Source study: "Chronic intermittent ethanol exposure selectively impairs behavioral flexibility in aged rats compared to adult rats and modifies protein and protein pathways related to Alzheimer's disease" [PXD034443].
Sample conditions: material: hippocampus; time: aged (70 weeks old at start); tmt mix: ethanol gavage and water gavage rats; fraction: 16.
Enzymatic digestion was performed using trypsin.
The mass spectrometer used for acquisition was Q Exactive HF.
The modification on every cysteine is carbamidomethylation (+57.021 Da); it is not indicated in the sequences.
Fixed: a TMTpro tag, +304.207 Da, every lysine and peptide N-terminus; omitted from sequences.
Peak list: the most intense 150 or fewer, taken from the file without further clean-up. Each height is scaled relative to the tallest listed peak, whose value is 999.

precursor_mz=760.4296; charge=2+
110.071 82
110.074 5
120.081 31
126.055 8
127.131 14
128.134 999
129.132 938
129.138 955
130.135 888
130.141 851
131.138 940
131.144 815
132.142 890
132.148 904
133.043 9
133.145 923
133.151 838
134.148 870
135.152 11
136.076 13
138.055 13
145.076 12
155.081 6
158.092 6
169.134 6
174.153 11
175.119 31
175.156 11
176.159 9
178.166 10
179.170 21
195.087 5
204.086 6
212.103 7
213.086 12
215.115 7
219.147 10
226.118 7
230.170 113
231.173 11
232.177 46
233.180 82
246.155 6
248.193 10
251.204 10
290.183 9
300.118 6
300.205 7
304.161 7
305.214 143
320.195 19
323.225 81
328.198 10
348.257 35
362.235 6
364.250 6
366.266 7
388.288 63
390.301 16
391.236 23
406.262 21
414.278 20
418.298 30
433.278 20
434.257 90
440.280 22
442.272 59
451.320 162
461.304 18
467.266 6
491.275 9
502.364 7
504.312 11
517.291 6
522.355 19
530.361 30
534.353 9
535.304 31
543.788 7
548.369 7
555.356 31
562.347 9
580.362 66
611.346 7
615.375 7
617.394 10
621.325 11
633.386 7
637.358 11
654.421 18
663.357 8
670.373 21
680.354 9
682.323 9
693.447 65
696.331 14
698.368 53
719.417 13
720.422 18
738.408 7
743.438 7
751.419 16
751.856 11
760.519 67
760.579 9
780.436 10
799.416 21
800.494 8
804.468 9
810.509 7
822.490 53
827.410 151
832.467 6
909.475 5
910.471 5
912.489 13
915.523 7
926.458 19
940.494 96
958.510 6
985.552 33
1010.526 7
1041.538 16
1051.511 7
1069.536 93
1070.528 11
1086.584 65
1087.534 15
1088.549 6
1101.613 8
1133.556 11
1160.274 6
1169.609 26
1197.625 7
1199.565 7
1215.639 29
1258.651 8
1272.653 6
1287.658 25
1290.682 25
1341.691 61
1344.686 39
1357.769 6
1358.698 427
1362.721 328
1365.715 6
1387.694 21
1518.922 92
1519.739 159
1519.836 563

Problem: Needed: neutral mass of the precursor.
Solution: Using (m/z − 1.00728) × 2, the mass is 1518.845 Da.

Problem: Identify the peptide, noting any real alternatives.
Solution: ETYELEK [0.99]

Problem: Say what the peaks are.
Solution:
- 127.131: reporter ion
- 128.134: reporter ion
- 129.132: reporter ion
- 129.138: reporter ion
- 130.135: reporter ion
- 130.141: reporter ion
- 131.138: reporter ion
- 131.144: reporter ion
- 132.142: reporter ion
- 132.148: reporter ion
- 133.145: reporter ion
- 133.151: reporter ion
- 134.148: reporter ion
- 135.152: reporter ion
- 136.076: Y immonium
- 305.214: cleaved tag
- 406.262: a1+
- 434.257: b1+
- 451.320: y1+
- 517.291: b2-H2O+
- 535.304: b2+
- 562.347: y2-H2O+
- 580.362: y2+
- 670.373: a3+
- 680.354: b3-H2O+
- 693.447: y3+
- 698.368: b3+
- 751.419: precursor-H2O++
- 799.416: a4+
- 822.490: y4+
- 827.410: b4+
- 940.494: b5+
- 985.552: y5+
- 1041.538: a6+
- 1069.536: b6+

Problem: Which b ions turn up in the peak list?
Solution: b1, b2, b3, b4, b5 and b6.

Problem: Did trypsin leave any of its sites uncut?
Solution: Missed cleavages: none.

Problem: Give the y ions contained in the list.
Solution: y1, y2, y3, y4 and y5.

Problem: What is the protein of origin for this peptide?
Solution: Mitochondrial assembly of ribosomal large subunit 1 (Malsu1, D3ZZ37), residues 267 to 273.